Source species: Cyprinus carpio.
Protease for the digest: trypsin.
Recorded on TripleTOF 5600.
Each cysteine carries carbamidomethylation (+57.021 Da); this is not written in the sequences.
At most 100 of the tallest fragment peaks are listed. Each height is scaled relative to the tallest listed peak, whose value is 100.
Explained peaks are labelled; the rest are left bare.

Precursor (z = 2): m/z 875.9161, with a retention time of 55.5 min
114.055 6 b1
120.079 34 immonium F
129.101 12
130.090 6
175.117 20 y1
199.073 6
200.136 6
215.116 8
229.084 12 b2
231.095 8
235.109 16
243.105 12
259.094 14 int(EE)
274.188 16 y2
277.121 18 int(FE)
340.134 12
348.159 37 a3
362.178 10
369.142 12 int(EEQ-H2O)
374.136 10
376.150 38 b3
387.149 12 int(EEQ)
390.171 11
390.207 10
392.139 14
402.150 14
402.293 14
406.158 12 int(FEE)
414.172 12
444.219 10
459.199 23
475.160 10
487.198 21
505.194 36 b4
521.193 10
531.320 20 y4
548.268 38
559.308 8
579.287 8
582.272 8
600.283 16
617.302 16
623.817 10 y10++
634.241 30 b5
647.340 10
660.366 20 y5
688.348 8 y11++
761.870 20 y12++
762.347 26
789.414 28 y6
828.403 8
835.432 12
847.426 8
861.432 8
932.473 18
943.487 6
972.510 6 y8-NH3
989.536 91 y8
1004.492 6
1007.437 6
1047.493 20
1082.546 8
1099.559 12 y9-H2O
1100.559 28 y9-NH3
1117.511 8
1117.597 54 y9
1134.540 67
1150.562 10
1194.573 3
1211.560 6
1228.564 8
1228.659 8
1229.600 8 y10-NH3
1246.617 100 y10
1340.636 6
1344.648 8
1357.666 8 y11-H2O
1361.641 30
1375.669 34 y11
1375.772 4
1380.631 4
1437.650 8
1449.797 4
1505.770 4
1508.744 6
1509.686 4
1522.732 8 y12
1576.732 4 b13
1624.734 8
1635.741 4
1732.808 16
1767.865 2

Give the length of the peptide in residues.
Its length is 14 residues.

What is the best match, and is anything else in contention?
(ac)-ADFEEQLSEEEKVR
Match probability: 90%

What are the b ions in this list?
b1, b2, b3, b4, b5 and b13.

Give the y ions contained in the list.
y1, y2, y4, y5, y6, y8, y9, y10, y11 and y12.